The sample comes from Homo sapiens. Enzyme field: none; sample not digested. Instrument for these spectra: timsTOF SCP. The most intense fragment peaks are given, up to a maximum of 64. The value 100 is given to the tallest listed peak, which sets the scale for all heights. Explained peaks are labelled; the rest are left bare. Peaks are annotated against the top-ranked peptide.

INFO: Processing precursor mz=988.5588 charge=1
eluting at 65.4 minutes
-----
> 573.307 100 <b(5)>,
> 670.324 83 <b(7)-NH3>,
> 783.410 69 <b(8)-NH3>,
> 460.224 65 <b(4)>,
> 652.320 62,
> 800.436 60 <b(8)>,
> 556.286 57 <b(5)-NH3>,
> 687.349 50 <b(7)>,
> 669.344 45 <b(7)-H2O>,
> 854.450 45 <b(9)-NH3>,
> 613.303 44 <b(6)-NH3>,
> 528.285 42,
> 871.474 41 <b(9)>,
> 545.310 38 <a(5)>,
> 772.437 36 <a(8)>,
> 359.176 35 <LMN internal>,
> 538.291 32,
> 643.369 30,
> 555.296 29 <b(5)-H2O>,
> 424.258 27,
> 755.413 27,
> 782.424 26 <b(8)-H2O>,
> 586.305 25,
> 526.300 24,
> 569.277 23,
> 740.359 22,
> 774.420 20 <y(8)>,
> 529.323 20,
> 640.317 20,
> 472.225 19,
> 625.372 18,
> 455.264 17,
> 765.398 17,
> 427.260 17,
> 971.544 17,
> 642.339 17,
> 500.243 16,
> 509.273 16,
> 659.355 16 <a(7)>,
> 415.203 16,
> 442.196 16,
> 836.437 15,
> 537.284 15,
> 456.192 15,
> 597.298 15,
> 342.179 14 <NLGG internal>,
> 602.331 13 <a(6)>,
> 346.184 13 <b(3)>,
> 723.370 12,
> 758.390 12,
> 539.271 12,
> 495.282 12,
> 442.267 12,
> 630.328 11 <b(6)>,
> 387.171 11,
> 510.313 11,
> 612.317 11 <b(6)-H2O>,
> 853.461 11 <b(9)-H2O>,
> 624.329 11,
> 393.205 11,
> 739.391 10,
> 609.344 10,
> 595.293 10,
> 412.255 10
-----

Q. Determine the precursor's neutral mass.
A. Take the m/z, subtract 1.00728, multiply what remains by 1, and you get 987.552 Da.

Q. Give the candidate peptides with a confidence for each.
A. TLMNLGGLAV (confidence 99%)

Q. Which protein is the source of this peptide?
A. Transgelin-2 (TAGLN2, P37802), residues 128 to 137.

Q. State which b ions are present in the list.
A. b3, b4, b5, b6, b7, b8 and b9.